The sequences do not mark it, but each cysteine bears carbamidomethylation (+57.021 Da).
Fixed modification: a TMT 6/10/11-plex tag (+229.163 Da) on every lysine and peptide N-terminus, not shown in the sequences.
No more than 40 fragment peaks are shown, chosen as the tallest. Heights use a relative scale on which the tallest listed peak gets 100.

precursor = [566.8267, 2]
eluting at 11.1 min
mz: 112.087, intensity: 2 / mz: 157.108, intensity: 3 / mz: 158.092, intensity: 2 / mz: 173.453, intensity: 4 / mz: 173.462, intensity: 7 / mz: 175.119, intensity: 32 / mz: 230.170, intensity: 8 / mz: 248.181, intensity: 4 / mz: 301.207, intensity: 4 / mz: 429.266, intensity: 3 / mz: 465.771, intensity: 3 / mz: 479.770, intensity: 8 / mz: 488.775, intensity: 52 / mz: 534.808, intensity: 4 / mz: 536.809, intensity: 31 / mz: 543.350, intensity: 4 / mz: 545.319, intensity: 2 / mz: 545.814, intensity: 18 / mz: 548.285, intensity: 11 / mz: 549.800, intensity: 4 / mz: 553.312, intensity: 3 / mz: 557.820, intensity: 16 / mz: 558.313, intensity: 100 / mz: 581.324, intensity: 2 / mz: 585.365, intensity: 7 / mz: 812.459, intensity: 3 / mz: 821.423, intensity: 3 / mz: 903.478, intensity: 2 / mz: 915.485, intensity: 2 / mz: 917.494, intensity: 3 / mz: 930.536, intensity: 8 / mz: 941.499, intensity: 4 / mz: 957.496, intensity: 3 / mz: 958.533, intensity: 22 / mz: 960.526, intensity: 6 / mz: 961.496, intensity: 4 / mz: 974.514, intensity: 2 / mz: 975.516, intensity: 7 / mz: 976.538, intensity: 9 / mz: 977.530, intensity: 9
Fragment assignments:
- 112.087: immonium R-NH3
- 157.108: y1-H2O
- 158.092: y1-NH3
- 175.119: y1
- 230.170: intact tag
- 301.207: b1
- 429.266: b2
- 479.770: b6²⁺
- 548.285: y4
- 557.820: precursor-H2O²⁺
- 558.313: precursor-NH3²⁺
- 585.365: b3
- 812.459: b5-NH3
- 930.536: a6
- 941.499: b6-NH3
- 958.533: b6
Likeliest peptide: AQRPFER
Match probability: 85%
Mods: only the fixed ones
Molecular formula: C47[13C]4H82N15[15N]O13
Mass error: +3.2 ppm
Share of listed intensity explained: 55%
Cleavages seen: 4 of 6
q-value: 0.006
Protein: Transport and Golgi organization protein 1 homolog (MIA3, Q5JRA6)
Organism: Homo sapiens
Measured neutral mass: 1131.639 Da

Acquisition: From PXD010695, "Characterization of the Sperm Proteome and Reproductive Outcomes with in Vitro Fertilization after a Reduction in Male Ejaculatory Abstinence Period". Taxon: Homo sapiens. Sperm proteins digested with trypsin; label-free LC-MS/MS proteomics and analysis of lysine modifications (trimethyl, butyryl, propionyl, malonyl). Conditions of this sample: material: sperm from semen; clinical group: normal. The protein sample was treated with trypsin for digestion. Data were collected with HCD fragmentation on Orbitrap Fusion.